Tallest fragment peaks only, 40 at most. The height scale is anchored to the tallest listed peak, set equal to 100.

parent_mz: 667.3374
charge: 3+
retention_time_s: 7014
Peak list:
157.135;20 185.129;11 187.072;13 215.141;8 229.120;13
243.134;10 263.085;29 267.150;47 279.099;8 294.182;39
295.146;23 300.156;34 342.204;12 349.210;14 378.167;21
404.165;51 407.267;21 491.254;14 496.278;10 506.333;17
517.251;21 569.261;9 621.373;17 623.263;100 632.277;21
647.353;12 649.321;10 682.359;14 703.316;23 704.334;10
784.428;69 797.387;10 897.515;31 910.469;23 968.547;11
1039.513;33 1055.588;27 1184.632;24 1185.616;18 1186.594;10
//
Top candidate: C[+39.9949]FLLDAIESAIYDVIFK [low]
Measured neutral mass: 1998.990 Da
Annotation:
157.135 → int. AI-28
185.129 → int. AI
187.072 → int. DA
215.141 → int. IE-28
229.120 → int. LD
243.134 → int. IE
263.085 → a2
279.099 → int. YD
294.182 → y2
300.156 → int. LDA
342.204 → int. LLD
378.167 → int. YDV
404.165 → b3
407.267 → y3
491.254 → int. IYDV
506.333 → y4
517.251 → b4
632.277 → b5
703.316 → b6
784.428 → y6
897.515 → y7
968.547 → y8
1055.588 → y9
1184.632 → y10

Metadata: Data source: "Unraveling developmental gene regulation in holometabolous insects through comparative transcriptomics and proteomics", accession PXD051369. The biological material was derived from Bombyx mori. Recorded for this sample: material: whole animal; time: pupa, day 3 post-pupation; stage: pupa. The peptides come from proteins digested with trypsin. How were the spectra acquired? On Orbitrap Exploris 480, using HCD.